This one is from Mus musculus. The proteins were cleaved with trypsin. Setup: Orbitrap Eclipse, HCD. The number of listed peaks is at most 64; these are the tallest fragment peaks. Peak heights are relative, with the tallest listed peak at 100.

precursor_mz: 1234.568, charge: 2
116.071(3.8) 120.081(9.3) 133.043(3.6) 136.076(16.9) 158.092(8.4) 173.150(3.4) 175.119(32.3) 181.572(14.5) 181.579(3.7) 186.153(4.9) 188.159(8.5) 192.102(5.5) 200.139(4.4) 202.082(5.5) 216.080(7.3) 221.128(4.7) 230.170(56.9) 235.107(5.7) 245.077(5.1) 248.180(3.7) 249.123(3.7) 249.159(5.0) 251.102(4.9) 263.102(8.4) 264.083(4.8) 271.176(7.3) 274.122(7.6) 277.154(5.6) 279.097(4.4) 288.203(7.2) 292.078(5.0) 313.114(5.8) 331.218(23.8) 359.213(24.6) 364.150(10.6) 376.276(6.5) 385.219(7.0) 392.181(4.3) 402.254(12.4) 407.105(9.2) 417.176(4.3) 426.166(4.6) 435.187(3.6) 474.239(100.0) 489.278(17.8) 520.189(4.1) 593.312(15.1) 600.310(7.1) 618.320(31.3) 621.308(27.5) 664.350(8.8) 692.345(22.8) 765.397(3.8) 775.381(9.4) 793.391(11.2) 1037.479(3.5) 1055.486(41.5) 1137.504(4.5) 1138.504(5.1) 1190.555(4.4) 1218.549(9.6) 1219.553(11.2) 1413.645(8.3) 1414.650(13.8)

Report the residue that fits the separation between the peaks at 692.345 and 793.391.
Between the peaks lies a gap of 101.046, matching threonine (T), for which the residue mass is 101.048.

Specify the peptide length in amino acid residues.
A total of 18 residues.

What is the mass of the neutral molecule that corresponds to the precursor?
First m/z − 1.00728, then × 2: 2467.121 Da.

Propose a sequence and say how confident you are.
* (tmt)-EDFATFDYILC(cam)MDESNLR (confidence 99%)

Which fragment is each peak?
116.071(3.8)[unknown] 120.081(9.3)[imm(F)] 133.043(3.6)[imm(C(cam))] 136.076(16.9)[imm(Y)] 158.092(8.4)[y1-NH3] 173.150(3.4)[unknown] 175.119(32.3)[y1] 181.572(14.5)[unknown] 181.579(3.7)[unknown] 186.153(4.9)[unknown] 188.159(8.5)[unknown] 192.102(5.5)[unknown] 200.139(4.4)[unknown] 202.082(5.5)[internal SN] 216.080(7.3)[unknown] 221.128(4.7)[internal TF-CO] 230.170(56.9)[cleaved tag] 235.107(5.7)[internal DF-CO] 245.077(5.1)[internal DE] 248.180(3.7)[unknown] 249.123(3.7)[internal TF] 249.159(5.0)[internal YI-CO] 251.102(4.9)[internal DY-CO] 263.102(8.4)[internal DF] 264.083(4.8)[internal C(cam)M-CO] 271.176(7.3)[y2-NH3] 274.122(7.6)[internal LC(cam)] 277.154(5.6)[internal YI] 279.097(4.4)[internal DY] 288.203(7.2)[y2] 292.078(5.0)[internal C(cam)M] 313.114(5.8)[unknown] 331.218(23.8)[a1] 359.213(24.6)[b1] 364.150(10.6)[internal TFD] 376.276(6.5)[unknown] 385.219(7.0)[y3-NH3] 392.181(4.3)[internal DYI] 402.254(12.4)[unknown] 407.105(9.2)[internal C(cam)MD] 417.176(4.3)[unknown] 426.166(4.6)[internal FDY] 435.187(3.6)[internal DFAT] 474.239(100.0)[b2] 489.278(17.8)[y4] 520.189(4.1)[internal LC(cam)MD] 593.312(15.1)[a3] 600.310(7.1)[y5-H2O] 618.320(31.3)[y5] 621.308(27.5)[b3] 664.350(8.8)[a4] 692.345(22.8)[b4] 765.397(3.8)[a5] 775.381(9.4)[b5-H2O] 793.391(11.2)[b5] 1037.479(3.5)[b7-H2O] 1055.486(41.5)[b7] 1137.504(4.5)[y9] 1138.504(5.1)[y9 13C] 1190.555(4.4)[a8] 1218.549(9.6)[b8] 1219.553(11.2)[b8 13C] 1413.645(8.3)[y11] 1414.650(13.8)[y11 13C]

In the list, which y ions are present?
y1, y2, y4, y5, y9 and y11.